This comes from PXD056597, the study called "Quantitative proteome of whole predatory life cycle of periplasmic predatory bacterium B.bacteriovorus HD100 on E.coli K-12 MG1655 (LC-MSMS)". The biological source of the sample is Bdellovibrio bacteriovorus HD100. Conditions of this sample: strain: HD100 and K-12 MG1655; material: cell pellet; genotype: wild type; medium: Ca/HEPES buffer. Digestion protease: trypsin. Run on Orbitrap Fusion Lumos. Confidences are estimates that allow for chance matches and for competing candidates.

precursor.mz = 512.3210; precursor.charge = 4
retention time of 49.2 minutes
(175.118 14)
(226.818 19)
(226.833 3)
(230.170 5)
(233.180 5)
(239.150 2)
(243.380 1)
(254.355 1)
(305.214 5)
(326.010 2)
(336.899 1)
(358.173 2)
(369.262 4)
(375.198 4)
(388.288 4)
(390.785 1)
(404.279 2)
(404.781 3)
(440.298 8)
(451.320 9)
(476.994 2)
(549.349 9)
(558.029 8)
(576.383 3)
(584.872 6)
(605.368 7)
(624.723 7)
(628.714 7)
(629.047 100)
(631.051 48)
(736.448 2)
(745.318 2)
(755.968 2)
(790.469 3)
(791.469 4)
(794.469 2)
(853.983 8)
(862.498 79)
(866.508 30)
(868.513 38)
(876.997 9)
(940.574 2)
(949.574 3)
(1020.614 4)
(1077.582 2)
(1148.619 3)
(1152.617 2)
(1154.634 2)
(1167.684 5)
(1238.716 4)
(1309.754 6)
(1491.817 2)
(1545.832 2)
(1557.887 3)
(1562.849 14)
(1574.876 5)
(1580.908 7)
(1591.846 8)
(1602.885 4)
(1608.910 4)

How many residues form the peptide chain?
Its length is 11 residues.

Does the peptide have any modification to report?
Yes. To be listed: a TMTpro tag on the N-terminus, a TMTpro tag on K1 and a TMTpro tag on K8.

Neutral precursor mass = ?
It comes to 2045.255 Da, via (m/z − 1.00728) × 4.

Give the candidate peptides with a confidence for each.
* (tmtpro)-K(tmtpro)AAFAAAK(tmtpro)AER 99%

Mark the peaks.
175.118 is y1+, 305.214 is tag ion, 358.173 is y3-NH3+, 369.262 is b1++, 375.198 is y3+, 404.781 is b2++, 440.298 is b3++, 549.349 is b5++, 558.029 is b8+++, 584.872 is b6++, 624.723 is b10+++, 790.469 is y4-NH3+, 949.574 is y6+, 1020.614 is y7+, 1167.684 is y8+, 1238.716 is y9+, 1309.754 is y10+